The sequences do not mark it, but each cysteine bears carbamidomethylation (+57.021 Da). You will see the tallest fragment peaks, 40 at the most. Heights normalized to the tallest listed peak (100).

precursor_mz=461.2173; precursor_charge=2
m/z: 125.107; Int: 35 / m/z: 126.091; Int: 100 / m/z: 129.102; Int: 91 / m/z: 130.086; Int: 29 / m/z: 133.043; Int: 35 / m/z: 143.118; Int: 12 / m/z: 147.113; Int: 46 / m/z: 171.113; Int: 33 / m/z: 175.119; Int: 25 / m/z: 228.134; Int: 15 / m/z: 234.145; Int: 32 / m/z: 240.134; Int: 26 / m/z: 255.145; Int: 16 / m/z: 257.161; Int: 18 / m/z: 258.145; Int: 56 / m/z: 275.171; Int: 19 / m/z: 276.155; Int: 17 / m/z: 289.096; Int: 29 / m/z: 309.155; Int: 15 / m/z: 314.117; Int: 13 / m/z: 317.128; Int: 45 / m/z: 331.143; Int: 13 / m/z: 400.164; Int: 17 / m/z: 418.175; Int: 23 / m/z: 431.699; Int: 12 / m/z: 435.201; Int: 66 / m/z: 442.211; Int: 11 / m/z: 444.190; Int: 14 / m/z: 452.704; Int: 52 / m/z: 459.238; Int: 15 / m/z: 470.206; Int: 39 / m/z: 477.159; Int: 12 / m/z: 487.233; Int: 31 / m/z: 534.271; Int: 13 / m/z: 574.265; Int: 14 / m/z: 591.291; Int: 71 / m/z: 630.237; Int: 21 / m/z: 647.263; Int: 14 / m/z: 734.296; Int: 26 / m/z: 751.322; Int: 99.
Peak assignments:
ion	m/z
y1	147.113
y2	275.171
y3	435.201
y4	534.271
y5	591.291
y6	751.322
b1	171.113
b2	331.143
b4	487.233
b5	647.263
y1-18	129.102
y1-17	130.086
y2-18	257.161
y2-17	258.145
y3-17	418.175
y5-17	574.265
y6-17	734.296
b2-17	314.117
b4-17	470.206
b5-17	630.237
a1	143.118
a4	459.238
p-17^2	452.704
CQ internal	289.096
CGV internal	317.128
CGVC internal	477.159
imm. C(cam)	133.043
Best match: (ac)-KCGVCQK, probability 0.99
Monoisotopic mass: 920.4208 Da | Precursor mass error: -0.8 ppm | Cleavages seen: 6 of 6 | Protein's organism: Homo sapiens | Precursor neutral mass: 920.420 Da | Stretches of unproven order: none

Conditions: This sample is of Homo sapiens origin. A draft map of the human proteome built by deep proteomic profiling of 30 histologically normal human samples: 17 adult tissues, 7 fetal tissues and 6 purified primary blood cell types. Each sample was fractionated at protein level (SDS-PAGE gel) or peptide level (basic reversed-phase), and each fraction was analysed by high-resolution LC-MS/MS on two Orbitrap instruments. For digestion, trypsin was used. The experiment used HCD for fragmentation.